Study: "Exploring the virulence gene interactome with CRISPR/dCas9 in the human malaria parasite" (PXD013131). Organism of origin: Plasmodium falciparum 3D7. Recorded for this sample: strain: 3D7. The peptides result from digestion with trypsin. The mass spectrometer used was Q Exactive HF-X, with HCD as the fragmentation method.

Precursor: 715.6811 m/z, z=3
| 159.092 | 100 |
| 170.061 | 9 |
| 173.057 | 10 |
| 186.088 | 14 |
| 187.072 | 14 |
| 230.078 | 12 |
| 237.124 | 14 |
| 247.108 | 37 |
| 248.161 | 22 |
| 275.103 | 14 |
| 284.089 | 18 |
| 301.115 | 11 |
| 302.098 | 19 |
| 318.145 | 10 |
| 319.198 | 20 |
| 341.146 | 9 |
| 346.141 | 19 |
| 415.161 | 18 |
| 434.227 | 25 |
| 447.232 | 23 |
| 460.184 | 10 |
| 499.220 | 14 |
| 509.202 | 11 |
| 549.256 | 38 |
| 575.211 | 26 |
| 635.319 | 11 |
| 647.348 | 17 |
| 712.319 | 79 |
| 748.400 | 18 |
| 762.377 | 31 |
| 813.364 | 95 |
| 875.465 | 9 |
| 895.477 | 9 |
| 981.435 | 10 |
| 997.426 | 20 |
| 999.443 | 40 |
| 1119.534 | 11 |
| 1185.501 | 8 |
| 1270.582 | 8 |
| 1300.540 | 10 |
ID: EHAPSIIFMDEIDSIGSQR
Match confidence: 90%
Elemental formula: C92H145N25O32S
Mass error: +0.3 ppm
Bond coverage: 8 of 18
Protein: 26S protease regulatory subunit 8, putative (PF3D7_1248900, Q8I4U5)
Protein positions: 270-288
Precursor neutral mass: 2144.021 Da
Peaks accounted for: 447.232 [y_4]; 647.348 [y_6 +SI]; 762.377 [y_7 +D]; 875.465 [y_8 +I]; 1119.534 [y_10 +DE]; 635.319 [b_6]; 748.400 [b_7 +I]; 895.477 [b_8 +F]; 1270.582 [b_11 +MDE]